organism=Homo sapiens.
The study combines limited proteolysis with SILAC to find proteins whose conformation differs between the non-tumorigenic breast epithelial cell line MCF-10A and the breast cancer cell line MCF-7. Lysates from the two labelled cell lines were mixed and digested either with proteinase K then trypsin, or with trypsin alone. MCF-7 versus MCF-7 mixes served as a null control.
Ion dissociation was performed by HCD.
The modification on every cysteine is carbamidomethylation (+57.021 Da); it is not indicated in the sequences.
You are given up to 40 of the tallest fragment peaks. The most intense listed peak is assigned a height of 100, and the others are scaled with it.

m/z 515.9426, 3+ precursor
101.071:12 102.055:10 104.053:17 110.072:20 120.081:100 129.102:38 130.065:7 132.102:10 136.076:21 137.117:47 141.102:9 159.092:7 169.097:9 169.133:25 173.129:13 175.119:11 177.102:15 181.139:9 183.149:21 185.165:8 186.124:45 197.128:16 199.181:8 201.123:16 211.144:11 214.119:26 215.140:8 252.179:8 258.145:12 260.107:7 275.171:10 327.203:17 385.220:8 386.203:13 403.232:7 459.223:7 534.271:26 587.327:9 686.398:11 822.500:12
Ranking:
#1 NVLPVFDNLMQQK | probable
Elemental formula: C69H112N18O20S; Calculated monoisotopic mass: 1544.8021 Da; Intensity explained: 49%; Bonds covered: 5 of 12; Protein: Cathepsin D (CTSD, P07339); Organism: Homo sapiens; Residues whose order the peaks leave open: N1-V2, P4-L9, Q12-K13
Matched peaks:
imm. Q: 101.071
imm. M: 104.053
imm. F: 120.081
y1-H2O: 129.102
a2: 186.124
b2: 214.119
y2-NH3: 258.145
y2: 275.171
b3: 327.203
y3-H2O: 385.220
y3-NH3: 386.203
y3: 403.232
internal PVFD: 459.223
y4: 534.271